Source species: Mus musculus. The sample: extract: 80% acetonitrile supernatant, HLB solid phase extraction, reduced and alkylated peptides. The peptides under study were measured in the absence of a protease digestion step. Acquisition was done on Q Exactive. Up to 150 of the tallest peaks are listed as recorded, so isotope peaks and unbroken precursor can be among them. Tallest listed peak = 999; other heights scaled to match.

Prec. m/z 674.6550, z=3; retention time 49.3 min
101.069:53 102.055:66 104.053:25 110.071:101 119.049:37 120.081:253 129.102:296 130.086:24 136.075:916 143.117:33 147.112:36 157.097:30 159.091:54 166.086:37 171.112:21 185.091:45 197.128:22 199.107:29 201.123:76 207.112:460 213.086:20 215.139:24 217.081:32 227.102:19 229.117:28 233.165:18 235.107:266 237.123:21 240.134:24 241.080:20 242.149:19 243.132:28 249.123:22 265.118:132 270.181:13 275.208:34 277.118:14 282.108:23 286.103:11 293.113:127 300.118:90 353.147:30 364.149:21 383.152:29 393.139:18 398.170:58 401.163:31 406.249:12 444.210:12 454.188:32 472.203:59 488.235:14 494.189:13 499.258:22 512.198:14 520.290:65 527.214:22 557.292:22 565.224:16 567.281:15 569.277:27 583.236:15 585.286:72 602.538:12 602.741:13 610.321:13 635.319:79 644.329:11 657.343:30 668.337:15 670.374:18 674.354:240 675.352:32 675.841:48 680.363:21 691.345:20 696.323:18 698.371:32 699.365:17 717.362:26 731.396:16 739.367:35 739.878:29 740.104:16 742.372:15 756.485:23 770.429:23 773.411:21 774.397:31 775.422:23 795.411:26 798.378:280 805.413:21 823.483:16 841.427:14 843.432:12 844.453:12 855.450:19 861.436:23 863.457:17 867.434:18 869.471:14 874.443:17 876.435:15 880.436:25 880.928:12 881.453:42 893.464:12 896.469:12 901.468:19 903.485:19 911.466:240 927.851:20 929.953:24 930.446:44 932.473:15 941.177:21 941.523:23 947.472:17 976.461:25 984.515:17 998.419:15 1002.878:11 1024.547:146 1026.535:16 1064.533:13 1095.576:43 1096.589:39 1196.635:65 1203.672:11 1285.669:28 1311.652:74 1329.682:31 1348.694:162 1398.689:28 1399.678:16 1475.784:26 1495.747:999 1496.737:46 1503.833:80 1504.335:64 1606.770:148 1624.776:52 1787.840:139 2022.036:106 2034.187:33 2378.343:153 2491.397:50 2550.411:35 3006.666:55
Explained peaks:
- 147.11: y1
- 275.21: y2
- 406.25: y3
- 520.29: y4
- 635.32: y5
- 798.38: y6
- 911.47: y7
- 1024.55: y8
- 1095.58: y9
- 1196.64: y10
- 1311.65: y11
- 1398.69: y12
- 1495.75: y13
- 1624.78: y14
- 1787.84: y15
- 929.95: y16++
- 235.11: b2
- 398.17: b3
- 527.21: b4
- 998.42: b9
- 129.10: y1-H2O
- 130.09: y1-NH3
- 893.46: y7-H2O
- 691.35: y12-NH3++
- 739.37: y13-H2O++
- 1606.77: y14-H2O
- 207.11: a2
- 157.10: int PS-CO
- 185.09: int PS
- 199.11: int EP-CO
- 217.08: int DT
- 227.10: int EP
- 265.12: int YE-CO
- 282.11: int PSD-H2O
- 293.11: int YE
- 300.12: int PSD
- 364.15: int AYE
- 393.14: int YDN
- 401.16: int PSDT
- 472.20: int PSDTA
- 585.29: int PSDTAL
- 102.06: imm E
- 104.05: imm M
- 136.08: imm Y
- 930.45: y16++ isotope
- 1096.59: y9 isotope
ID: YAYEPSDTALLYDNMKK
Match confidence: 0.99
PTMs: none; Chemical formula: C91H136N20O30S; Precursor error: -1.0 ppm; Intensity explained: 62%; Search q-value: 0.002; Taxon: Mus musculus; Neutral mass: 2020.943 Da; Order taken from the database: none